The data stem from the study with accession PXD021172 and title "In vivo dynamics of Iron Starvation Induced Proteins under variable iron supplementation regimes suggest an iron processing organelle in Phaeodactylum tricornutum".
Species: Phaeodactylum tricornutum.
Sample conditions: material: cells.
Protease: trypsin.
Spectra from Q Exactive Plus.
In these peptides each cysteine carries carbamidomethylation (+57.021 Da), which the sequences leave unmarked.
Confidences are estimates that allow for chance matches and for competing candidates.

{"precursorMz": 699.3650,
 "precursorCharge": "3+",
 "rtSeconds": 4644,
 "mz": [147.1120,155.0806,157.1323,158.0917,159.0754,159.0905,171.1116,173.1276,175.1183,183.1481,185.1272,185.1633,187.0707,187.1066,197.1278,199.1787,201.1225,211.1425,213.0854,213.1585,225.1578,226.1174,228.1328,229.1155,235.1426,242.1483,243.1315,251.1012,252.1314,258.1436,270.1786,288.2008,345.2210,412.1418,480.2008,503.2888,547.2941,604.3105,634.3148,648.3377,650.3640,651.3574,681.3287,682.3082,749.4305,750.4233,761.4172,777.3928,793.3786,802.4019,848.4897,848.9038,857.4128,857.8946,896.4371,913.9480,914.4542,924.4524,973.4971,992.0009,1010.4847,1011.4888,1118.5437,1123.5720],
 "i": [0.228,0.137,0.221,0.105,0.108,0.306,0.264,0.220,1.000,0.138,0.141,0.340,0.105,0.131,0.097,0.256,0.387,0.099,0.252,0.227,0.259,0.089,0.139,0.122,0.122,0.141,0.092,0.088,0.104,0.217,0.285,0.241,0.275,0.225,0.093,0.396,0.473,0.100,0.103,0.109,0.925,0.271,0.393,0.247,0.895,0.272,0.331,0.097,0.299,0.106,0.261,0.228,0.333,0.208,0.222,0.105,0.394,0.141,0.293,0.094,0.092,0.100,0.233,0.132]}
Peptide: LGVIQFTDLNPDLTPFQR plus a sodium ion in place of a proton (+21.982 Da), site not determined, probability 0.90
Annotated peaks: 175.12: y1, 547.29: y4, 857.41: y14++, 761.42: y6, 793.38: y13++, 973.50: y8, 270.18: b3, 171.11: b2, 848.90: y14-NH3++, 896.44: b8, 1123.57: b10, 648.34: y5, 913.95: y15++, 158.09: y1-NH3, 992.00: y17++